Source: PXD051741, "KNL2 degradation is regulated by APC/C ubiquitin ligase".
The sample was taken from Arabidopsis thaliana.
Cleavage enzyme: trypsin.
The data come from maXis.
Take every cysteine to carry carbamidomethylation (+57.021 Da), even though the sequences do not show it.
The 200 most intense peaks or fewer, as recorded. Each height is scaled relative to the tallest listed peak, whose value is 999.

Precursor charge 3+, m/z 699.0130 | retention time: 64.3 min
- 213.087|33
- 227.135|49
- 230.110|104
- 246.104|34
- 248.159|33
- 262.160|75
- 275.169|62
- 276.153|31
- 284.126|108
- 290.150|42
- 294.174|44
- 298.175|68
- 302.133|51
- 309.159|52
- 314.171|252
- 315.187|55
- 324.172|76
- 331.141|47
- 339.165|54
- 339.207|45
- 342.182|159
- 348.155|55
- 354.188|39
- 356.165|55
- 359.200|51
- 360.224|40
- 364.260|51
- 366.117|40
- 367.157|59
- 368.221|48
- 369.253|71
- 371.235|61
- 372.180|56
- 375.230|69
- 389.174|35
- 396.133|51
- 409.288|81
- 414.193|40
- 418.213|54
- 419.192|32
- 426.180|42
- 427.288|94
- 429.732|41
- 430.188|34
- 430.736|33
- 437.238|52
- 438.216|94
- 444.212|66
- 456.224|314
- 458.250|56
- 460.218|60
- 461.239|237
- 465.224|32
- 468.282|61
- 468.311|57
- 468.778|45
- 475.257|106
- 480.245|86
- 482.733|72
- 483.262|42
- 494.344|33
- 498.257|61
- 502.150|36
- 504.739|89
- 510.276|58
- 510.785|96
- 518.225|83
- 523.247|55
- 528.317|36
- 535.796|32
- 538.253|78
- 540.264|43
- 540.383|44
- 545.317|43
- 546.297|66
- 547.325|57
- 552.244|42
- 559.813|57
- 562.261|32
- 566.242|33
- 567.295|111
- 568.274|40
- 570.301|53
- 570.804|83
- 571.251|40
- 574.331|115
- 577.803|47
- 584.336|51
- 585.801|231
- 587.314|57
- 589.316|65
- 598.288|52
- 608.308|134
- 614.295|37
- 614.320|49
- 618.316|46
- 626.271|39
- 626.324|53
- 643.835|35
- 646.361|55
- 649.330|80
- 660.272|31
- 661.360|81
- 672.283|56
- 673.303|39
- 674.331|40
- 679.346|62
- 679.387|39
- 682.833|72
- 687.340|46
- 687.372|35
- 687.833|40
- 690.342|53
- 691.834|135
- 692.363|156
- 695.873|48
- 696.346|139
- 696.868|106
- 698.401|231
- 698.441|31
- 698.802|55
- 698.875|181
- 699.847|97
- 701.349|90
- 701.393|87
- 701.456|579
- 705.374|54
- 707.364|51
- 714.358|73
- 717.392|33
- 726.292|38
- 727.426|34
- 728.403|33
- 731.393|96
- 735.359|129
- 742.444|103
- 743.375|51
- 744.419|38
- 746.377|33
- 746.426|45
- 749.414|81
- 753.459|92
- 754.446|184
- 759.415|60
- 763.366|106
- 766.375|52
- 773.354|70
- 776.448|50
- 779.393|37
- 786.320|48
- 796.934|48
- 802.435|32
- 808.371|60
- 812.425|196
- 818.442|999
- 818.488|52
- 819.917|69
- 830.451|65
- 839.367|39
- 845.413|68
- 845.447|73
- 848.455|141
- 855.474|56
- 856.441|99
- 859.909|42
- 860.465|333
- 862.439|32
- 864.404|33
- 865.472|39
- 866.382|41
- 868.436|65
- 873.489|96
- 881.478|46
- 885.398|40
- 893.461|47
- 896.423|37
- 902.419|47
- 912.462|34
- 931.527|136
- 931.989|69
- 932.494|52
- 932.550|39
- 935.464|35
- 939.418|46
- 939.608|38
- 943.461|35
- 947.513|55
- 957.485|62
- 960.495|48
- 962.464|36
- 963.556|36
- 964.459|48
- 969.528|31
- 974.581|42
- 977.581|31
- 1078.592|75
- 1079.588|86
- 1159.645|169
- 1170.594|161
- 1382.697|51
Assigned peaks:
275.169,y2
324.172,b2-H2O
342.182,b2
438.216,b3-H2O
456.224,b3
460.218,internal-PNFT
480.245,y8 2+
483.262,y4
571.251,internal-PDPNF
585.801,y10 2+
598.288,y5
608.308,b5-H2O
626.324,b5
682.833,y12-H2O 2+
691.834,y12 2+
696.346,b6-NH3
735.359,y13 2+
812.425,y7
868.436,y16-H2O 2+
902.419,b16-NH3 2+
1170.594,y10
Call: (+42.01)-IWNLGSPDPNFTLDAHQK
Estimated confidence: fairly confident
Formula: C95H139N25O29 | Precursor mass error: +0.1 ppm | Matched intensity: 16% | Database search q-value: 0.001